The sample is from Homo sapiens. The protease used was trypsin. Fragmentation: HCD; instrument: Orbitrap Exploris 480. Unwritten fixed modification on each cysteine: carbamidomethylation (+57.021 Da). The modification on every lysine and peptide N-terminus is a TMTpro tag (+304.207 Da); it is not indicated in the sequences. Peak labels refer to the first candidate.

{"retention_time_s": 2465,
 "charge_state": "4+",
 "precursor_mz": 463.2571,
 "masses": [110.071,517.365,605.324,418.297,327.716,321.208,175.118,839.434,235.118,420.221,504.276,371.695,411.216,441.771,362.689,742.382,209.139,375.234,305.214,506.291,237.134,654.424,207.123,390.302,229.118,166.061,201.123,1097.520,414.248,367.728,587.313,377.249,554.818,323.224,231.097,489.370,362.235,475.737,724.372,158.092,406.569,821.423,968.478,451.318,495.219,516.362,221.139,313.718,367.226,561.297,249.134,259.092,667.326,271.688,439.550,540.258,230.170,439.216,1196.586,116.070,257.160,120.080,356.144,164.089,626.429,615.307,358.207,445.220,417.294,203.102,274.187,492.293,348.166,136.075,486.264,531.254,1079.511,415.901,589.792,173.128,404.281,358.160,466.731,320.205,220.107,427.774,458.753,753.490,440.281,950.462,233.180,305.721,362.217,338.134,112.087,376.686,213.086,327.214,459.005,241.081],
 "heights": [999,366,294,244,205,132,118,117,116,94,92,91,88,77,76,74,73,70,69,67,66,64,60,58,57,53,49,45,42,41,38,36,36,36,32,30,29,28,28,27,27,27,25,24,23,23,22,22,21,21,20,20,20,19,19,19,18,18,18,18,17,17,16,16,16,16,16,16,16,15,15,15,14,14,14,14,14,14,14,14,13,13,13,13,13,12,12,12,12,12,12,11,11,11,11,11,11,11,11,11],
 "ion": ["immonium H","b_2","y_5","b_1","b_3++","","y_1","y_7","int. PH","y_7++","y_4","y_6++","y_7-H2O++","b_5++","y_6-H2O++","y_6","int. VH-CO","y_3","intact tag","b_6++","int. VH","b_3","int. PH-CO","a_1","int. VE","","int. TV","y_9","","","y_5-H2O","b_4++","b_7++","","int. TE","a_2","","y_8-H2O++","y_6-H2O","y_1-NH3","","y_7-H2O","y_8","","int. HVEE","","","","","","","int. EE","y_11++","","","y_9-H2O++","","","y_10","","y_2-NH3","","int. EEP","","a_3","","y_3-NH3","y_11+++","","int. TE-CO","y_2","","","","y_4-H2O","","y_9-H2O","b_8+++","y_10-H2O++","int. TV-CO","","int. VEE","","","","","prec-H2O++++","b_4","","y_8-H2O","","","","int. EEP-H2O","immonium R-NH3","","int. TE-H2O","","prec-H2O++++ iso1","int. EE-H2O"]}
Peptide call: LVHVEEPHTETVR
Probability: 99%
Theoretical neutral mass: 1849.0019 Da
Order not shown by the fragments: none